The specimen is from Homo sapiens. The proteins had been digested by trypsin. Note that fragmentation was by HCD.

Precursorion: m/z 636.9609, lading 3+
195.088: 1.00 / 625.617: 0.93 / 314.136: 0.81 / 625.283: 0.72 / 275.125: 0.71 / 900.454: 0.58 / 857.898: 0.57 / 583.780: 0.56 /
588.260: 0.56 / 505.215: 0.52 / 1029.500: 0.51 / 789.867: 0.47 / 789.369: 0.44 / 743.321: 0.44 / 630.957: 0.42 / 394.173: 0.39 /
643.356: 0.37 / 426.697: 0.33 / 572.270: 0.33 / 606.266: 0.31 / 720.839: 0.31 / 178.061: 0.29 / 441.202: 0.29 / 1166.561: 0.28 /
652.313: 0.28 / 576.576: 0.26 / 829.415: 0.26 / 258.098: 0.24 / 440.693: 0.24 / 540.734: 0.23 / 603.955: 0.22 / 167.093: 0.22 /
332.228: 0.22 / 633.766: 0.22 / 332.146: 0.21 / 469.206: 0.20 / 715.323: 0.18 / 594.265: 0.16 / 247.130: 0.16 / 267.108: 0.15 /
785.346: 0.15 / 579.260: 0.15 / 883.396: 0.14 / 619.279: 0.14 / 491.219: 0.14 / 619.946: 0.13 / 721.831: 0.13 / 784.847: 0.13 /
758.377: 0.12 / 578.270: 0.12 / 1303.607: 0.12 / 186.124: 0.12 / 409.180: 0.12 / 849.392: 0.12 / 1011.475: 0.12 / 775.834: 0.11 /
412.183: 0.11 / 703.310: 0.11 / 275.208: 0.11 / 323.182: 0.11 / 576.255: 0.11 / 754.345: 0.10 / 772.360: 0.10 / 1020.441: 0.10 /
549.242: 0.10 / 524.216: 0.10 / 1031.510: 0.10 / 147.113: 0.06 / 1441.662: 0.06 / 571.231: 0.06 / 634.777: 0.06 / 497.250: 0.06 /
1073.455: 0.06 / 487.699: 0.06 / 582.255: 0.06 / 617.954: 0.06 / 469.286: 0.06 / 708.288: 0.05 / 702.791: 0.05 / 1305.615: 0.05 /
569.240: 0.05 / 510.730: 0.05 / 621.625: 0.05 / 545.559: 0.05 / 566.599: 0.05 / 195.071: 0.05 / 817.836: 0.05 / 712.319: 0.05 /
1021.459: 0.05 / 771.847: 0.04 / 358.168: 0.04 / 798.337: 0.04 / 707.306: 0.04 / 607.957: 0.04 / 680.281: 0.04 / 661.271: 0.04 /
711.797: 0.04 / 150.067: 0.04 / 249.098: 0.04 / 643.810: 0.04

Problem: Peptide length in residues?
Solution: Peptide length = 17 residues.

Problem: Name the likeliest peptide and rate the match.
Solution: GHHHHHHEAADSSHGKK
ID confidence: secure
Other contenders: -

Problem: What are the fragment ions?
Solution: 147.113 is y1+, 167.093 is a2+, 186.124 is internal GK, 195.088 is b2+, 247.130 is internal HH-CO, 249.098 is internal HE-H2O, 267.108 is internal HE, 275.125 is internal HH, 275.208 is y2+, 314.136 is b3-H2O+, 323.182 is internal HGK, 332.146 is b3+, 332.228 is y3+, 409.180 is internal HEAA, 412.183 is internal HHH, 440.693 is b7++, 469.206 is b4+, 469.286 is y4+, 505.215 is b8++, 540.734 is b9++, 549.242 is internal HHHH, 572.270 is y15+++, 576.255 is b10++, 578.270 is a5+, 583.780 is y11++, 588.260 is b5-H2O+, 606.266 is b5+, 617.954 is y16+++, 630.957 is parent-H2O+++, 633.766 is b11++, 643.356 is y6+, 652.313 is y12++, 711.797 is b13-H2O++, 712.319 is y13-NH3++, 715.323 is a6+, 720.839 is y13++, 743.321 is b6+, 758.377 is y7+, 789.369 is y14++, 789.867 is y14++ iso1, 817.836 is b15++, 829.415 is y8+, 849.392 is y15-NH3++, 857.898 is y15++, 900.454 is y9+, 1011.475 is y10-H2O+, 1029.500 is y10+, 1166.561 is y11+, 1303.607 is y12+